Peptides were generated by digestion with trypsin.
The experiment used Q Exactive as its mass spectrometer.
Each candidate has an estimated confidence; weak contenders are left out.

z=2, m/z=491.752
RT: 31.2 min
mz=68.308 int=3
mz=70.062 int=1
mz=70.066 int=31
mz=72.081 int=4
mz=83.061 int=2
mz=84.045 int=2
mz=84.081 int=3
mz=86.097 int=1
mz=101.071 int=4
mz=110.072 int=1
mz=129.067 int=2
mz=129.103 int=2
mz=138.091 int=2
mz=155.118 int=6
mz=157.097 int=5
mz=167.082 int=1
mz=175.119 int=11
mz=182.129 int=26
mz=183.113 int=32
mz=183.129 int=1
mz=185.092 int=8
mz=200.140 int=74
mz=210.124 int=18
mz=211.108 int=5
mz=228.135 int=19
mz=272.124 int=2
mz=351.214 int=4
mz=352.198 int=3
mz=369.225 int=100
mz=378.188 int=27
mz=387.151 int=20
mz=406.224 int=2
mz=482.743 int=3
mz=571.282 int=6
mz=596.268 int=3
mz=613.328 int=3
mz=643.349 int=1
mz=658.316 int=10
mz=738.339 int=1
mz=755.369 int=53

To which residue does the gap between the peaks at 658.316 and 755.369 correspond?
The match is proline (P): gap 97.053, residue mass 97.053.

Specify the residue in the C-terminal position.
Arginine (R).

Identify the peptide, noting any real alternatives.
1. QVPSSDPPR (confidence 99%)

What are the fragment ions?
{"immonium P": 70.07, "immonium V": 72.08, "immonium Q-NH3": 84.05, "a1": 101.07, "PS-CO internal": 157.10, "PS-H2O internal": 167.08, "y1": 175.12, "PS internal": 185.09, "a2": 200.14, "b2-H2O": 210.12, "b2-NH3": 211.11, "b2": 228.14, "PSS internal": 272.12, "y3-H2O": 351.21, "y3-NH3": 352.20, "y3": 369.23, "y7 2+": 378.19, "PSSD internal": 387.15, "parent-H2O 2+": 482.74, "y5": 571.28, "b6-H2O": 596.27, "y6": 658.32, "y7-NH3": 738.34, "y7": 755.37}

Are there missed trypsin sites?
No site was missed.

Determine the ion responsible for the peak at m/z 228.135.
m/z 228.135 is b2: the first 2 residues (QV), charge 1+.